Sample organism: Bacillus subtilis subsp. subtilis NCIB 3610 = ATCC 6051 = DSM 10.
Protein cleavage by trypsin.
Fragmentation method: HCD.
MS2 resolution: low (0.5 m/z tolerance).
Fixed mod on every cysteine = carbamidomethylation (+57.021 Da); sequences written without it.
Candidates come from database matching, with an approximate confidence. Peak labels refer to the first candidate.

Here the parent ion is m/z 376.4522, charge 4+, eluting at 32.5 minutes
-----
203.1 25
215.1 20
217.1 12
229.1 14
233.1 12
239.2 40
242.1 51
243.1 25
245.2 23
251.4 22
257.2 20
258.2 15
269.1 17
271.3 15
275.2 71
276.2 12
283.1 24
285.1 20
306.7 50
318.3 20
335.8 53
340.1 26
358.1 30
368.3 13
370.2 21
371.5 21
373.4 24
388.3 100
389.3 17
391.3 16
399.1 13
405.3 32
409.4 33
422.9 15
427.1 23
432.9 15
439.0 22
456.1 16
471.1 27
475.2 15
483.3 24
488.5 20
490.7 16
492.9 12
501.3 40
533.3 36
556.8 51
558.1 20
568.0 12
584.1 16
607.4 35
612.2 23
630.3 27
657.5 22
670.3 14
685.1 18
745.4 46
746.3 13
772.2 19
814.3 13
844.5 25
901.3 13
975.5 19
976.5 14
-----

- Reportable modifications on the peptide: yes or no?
  No, nothing to report.

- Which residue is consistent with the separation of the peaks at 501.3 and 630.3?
  The gap is 129.0, which matches glutamate (E), residue mass 129.0.

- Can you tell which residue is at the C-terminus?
  Lysine, symbol K.

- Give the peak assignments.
  275.2 → y2 +KK
388.3 → y3 +L
501.3 → y4 +I
251.4 → y4^2+
630.3 → y5 +E
745.4 → y6 +D
373.4 → y6^2+
844.5 → y7 +V
422.9 → y7^2+
975.5 → y8 +M
488.5 → y8^2+
556.8 → y9^2+ +H
607.4 → y10^2+ +T
405.3 → y10^3+
558.1 → b10^2+
257.2 → y2-18
483.3 → y4-18
389.3 → y3 isotope
746.3 → y6 isotope
976.5 → y8 isotope

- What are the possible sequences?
  TSTTHMVDEILKK (firm)